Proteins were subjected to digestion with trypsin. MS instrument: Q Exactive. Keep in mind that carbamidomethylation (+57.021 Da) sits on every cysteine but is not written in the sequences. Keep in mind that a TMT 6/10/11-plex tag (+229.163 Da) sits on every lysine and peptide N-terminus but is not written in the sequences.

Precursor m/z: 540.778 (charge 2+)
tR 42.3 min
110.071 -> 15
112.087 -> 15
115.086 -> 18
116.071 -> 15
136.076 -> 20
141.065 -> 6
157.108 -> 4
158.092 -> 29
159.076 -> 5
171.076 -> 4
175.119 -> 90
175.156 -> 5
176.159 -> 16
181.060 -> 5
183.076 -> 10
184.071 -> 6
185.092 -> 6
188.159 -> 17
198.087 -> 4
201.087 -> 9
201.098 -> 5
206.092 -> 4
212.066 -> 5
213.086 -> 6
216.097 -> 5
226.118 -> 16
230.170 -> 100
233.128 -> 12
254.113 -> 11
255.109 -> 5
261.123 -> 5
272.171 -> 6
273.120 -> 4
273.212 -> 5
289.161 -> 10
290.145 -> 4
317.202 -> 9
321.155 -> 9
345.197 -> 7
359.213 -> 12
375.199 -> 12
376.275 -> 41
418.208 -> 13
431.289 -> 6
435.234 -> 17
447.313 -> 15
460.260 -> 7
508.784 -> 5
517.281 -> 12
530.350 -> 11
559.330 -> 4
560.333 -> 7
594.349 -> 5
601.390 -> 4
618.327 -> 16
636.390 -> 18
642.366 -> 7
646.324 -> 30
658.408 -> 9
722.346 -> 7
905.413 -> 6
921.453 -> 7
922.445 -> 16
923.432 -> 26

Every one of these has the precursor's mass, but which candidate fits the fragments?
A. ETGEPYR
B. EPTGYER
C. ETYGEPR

A fits best.

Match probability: 0.95
Ions assigned:
175.119  y1
435.234  y3
722.346  y6
359.213  b1
460.260  b2
517.281  b3
646.324  b4
157.108  y1-H2O
158.092  y1-NH3
321.155  y2-NH3
418.208  y3-NH3
618.327  a4
112.087  immonium R-NH3
136.076  immonium Y
230.170  tag ion